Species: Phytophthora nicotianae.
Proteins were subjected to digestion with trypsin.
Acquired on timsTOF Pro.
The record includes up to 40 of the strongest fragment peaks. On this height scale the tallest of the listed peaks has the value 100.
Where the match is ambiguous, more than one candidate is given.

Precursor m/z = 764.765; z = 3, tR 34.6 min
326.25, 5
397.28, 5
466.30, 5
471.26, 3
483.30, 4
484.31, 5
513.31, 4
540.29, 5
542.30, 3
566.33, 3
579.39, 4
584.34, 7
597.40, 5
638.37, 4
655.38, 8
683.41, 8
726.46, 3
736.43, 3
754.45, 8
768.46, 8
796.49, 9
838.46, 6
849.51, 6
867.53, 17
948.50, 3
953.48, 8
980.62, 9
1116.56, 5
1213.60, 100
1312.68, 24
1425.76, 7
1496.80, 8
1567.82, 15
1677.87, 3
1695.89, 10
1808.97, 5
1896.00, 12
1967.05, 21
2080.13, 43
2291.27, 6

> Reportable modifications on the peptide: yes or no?
The answer is no.

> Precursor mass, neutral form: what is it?
The expression (m/z − 1.00728) × 3 evaluates to 2291.273 Da.

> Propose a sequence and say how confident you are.
VILASLQAALVPYDANIHNAAK
Est. probability: 99%
Close rivals: none

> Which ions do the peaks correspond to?
540.29 y5; 838.46 y8; 953.48 y9; 1116.56 y10; 1213.60 y11; 1312.68 y12; 1425.76 y13; 1496.80 y14; 1567.82 y15; 1695.89 y16; 1808.97 y17; 1896.00 y18; 948.50 y18²⁺; 1967.05 y19; 2080.13 y20; 326.25 b3; 397.28 b4; 484.31 b5; 597.40 b6; 796.49 b8; 867.53 b9; 980.62 b10; 1677.87 y16-H2O; 466.30 b5-H2O; 579.39 b6-H2O; 849.51 b9-H2O

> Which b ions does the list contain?
b3, b4, b5, b6, b8, b9 and b10.